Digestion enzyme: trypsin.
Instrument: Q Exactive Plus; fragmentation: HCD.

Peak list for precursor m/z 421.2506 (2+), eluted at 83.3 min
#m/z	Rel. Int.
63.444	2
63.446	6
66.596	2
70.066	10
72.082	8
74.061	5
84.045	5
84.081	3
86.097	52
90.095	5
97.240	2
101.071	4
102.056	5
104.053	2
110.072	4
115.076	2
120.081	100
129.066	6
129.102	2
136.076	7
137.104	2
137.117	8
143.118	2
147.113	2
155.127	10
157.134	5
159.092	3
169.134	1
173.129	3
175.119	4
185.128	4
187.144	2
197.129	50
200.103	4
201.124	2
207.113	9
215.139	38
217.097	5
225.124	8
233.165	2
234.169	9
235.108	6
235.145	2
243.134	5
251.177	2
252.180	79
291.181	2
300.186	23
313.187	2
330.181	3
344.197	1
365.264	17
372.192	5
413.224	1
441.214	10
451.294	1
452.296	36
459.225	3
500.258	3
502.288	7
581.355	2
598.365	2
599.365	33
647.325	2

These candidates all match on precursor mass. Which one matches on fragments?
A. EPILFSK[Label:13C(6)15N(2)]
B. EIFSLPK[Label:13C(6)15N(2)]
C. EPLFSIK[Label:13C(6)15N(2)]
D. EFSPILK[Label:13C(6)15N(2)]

Choose B, EIFSLPK[Label:13C(6)15N(2)].

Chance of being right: 99%
Marked peaks:
120.081: immonium F
252.180: y2
86.097: immonium L/I
215.139: a2
452.296: y4
599.365: y5
300.186: y5^2+
365.264: y3
70.066: immonium P
155.127: y1
234.169: y2-H2O
207.113: int FS-CO
225.124: b2-H2O
137.117: y1-H2O
235.108: int FS
217.097: int FS-H2O
102.056: a1
84.045: immonium E-H2O
372.192: b3-H2O
243.134: b2
459.225: b4-H2O
173.129: int SL-CO
291.181: y5-H2O^2+
581.355: y5-H2O
201.124: int SL